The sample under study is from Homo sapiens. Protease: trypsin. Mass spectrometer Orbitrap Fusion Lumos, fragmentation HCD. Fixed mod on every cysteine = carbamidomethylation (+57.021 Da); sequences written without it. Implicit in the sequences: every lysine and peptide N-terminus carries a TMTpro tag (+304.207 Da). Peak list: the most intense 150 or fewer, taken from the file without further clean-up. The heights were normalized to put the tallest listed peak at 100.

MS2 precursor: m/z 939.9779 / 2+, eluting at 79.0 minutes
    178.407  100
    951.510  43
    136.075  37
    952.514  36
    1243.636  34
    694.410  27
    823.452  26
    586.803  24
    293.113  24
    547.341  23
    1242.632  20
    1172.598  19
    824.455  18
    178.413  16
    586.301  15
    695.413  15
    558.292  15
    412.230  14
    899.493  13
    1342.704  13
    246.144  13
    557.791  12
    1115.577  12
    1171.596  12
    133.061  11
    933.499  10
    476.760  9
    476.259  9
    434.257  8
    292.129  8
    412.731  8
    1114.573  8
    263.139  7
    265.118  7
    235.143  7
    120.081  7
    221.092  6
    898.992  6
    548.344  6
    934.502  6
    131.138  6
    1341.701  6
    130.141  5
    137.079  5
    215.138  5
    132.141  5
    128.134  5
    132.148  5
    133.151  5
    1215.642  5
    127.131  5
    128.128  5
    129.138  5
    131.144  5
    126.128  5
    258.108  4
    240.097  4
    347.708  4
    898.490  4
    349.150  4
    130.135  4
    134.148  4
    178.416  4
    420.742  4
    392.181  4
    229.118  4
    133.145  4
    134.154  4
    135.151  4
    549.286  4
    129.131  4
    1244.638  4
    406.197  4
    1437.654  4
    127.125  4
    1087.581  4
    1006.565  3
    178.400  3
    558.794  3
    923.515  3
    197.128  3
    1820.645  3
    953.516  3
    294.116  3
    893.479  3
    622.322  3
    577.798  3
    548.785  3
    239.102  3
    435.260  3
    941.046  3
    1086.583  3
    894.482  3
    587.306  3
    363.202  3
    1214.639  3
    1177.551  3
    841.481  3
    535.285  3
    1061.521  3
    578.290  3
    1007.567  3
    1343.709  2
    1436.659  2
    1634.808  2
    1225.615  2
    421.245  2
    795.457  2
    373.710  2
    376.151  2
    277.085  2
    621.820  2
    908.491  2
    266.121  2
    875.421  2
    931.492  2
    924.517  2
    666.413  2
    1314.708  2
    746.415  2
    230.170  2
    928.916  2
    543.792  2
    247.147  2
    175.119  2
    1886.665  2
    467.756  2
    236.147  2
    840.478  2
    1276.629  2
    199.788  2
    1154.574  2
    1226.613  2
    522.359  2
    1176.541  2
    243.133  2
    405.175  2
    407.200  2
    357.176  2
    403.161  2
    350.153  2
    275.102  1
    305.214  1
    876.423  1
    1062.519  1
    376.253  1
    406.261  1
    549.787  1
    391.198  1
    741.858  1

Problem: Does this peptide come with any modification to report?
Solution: Nope.

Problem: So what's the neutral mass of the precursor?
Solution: Computed: 1877.941 Da. Method: (m/z − 1.00728) × 2.

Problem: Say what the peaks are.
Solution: 246.144 y2 | 434.257 b1 | 547.341 b2 | 694.410 b3 | 823.452 b4 | 951.510 b5 | 1114.573 b6 | 1171.596 b7 | 1242.632 b8 | 1341.701 b9 | 229.118 y2-NH3 | 357.176 y3-H2O | 933.499 b5-H2O | 1154.574 b7-NH3 | 1225.615 b8-NH3 | 406.261 a1 | 666.413 a3 | 795.457 a4 | 923.515 a5 | 1086.583 a6 | 1214.639 a8 | 292.129 internal YGA | 349.150 internal QYG | 391.198 internal YGAV | 392.181 internal VYE | 405.175 internal FEQ | 406.197 internal YEI | 120.081 imm(F) | 136.075 imm(Y) | 305.214 tag ion | 126.128 reporter | 127.125 reporter | 127.131 reporter | 128.128 reporter | 128.134 reporter | 129.131 reporter | 129.138 reporter | 130.135 reporter | 130.141 reporter | 131.138 reporter | 131.144 reporter | 132.141 reporter | 132.148 reporter | 133.145 reporter | 133.151 reporter | 134.148 reporter | 134.154 reporter | 135.151 reporter | 137.079 imm(Y) isotope | 247.147 y2 isotope | 350.153 internal QYG isotope | 407.200 internal YEI isotope | 435.260 b1 isotope | 548.344 b2 isotope | 695.413 b3 isotope | 824.455 b4 isotope | 924.517 a5 isotope | 934.502 b5-H2O isotope | 952.514 b5 isotope | 953.516 b5 2nd isotope | 1087.581 a6 isotope | 1226.613 b8-NH3 isotope

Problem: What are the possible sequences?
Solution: ELFEQYGAVYEIN
Estimated probability: 0.99

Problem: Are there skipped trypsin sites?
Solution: Missed cleavages: none.

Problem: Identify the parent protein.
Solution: CUGBP Elav-like family member 1 (CELF1, Q92879), residues 34 to 46.

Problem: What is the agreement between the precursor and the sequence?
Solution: The calculated value is m/z 939.9759, and the resulting error is +2.2 ppm.

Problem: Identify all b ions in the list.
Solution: b1, b2, b3, b4, b5, b6, b7, b8 and b9.